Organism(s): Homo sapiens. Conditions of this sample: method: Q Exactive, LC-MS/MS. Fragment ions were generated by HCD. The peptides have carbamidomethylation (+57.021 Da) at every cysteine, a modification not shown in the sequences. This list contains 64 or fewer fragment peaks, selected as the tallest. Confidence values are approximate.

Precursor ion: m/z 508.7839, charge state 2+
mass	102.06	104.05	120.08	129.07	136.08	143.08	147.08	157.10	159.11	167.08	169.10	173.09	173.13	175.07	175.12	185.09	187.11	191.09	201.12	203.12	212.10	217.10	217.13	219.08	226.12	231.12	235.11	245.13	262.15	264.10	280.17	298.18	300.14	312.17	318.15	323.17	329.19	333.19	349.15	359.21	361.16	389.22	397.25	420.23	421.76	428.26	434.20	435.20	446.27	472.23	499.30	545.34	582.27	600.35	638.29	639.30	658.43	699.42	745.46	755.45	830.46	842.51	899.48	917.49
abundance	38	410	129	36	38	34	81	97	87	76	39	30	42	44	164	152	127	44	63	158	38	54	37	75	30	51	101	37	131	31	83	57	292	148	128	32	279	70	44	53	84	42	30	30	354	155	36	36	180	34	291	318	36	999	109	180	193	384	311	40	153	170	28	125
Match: VSMVTAVPGR (confidence 99%)
Modifications: none; Formula: C43H77N13O13S; Monoisotopic mass: 1015.5485 Da; Cleavages seen: 8 of 9; Precursor neutral mass: 1015.553 Da
Peak assignments:
imm(M): 104.05
a2: 159.11
b2-H2O: 169.10
TA internal: 173.09
VT-CO internal: 173.13
y1: 175.12
b2: 187.11
SM-CO internal: 191.09
VT internal: 201.12
MV-CO internal: 203.12
SM internal: 219.08
MV internal: 231.12
b3-H2O: 300.14
y3-NH3: 312.17
b3: 318.15
y3: 329.19
y4: 428.26
y5: 499.30
y6: 600.35
y7: 699.42
y8: 830.46
y9-H2O: 899.48
y9: 917.49